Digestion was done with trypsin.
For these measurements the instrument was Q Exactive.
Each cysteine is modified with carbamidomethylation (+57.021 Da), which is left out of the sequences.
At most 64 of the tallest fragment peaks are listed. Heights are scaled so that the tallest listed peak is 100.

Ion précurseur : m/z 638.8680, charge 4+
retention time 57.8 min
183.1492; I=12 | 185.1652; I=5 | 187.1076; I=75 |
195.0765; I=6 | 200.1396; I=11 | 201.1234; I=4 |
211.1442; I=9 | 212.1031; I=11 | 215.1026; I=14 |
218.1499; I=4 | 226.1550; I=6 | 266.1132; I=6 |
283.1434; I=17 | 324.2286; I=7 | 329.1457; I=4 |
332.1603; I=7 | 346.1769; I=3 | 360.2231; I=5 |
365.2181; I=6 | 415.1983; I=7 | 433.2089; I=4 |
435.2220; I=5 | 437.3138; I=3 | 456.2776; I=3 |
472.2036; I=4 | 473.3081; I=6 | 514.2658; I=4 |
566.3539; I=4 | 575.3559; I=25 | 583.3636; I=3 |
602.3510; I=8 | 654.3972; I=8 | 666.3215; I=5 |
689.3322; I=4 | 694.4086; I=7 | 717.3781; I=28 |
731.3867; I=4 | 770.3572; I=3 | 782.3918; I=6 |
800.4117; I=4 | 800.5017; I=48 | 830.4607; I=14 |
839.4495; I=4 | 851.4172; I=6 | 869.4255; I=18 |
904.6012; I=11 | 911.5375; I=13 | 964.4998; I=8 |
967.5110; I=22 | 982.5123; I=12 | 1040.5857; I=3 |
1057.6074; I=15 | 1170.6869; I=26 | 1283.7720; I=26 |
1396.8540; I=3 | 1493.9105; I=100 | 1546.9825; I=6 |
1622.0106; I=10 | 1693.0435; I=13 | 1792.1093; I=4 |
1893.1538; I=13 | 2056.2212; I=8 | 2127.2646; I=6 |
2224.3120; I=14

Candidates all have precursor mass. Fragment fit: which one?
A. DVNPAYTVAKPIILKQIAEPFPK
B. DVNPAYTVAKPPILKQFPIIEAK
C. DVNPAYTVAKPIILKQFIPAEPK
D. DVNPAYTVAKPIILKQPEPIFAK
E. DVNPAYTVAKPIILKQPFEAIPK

Option D.

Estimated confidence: 99%
Fragment assignments: 183.1492 is int. PI-CO | 187.1076 is a2+ | 200.1396 is y2-H2O+ | 201.1234 is y2-NH3+ | 211.1442 is int. PI | 212.1031 is int. NP | 215.1026 is b2+ | 218.1499 is y2+ | 226.1550 is int. KP | 324.2286 is int. PII | 329.1457 is b3+ | 332.1603 is int. PAY | 365.2181 is y3+ | 433.2089 is int. PAYT | 435.2220 is int. AYTV | 437.3138 is int. PIIL | 575.3559 is y5+ | 1040.5857 is y9-NH3+ | 1057.6074 is y9+ | 1170.6869 is y10+ | 1283.7720 is y11+ | 1396.8540 is y12+ | 1493.9105 is y13+ | 1622.0106 is y14+ | 1693.0435 is y15+ | 1792.1093 is y16+ | 1893.1538 is y17+ | 2056.2212 is y18+ | 2127.2646 is y19+ | 2224.3120 is y20+